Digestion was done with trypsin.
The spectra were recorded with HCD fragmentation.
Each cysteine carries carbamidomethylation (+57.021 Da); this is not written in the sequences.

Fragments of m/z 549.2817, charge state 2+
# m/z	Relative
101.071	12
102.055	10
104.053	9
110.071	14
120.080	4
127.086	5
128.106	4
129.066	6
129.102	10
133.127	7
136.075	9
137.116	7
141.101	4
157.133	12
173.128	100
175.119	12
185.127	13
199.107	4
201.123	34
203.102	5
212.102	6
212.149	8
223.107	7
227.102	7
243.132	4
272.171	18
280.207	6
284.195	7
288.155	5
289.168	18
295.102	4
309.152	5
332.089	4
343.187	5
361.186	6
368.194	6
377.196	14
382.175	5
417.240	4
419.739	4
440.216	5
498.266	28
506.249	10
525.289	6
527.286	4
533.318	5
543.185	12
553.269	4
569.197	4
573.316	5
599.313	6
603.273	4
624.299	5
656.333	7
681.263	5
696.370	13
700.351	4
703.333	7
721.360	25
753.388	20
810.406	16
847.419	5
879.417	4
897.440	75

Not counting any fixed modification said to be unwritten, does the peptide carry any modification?
Nope.

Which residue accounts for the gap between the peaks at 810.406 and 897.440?
Delta = 87.034; match: serine (S) (residue mass 87.032).

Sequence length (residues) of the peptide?
Peptide length = 11 residues.

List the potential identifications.
* TVSGPGTPEPR [secure]

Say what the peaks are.
102.055 is imm(E); 173.128 is a(2); 175.119 is y(1); 199.107 is internal-TP; 201.123 is b(2); 212.102 is internal-GPG; 227.102 is internal-PE; 272.171 is y(2); 288.155 is b(3); 368.194 is y(7)-H2O++; 377.196 is y(7)++; 440.216 is y(9)-H2O++; 498.266 is y(4); 599.313 is y(5); 656.333 is y(6); 753.388 is y(7); 810.406 is y(8); 897.440 is y(9)

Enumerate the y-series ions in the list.
y1, y2, y4, y5, y6, y7, y8 and y9.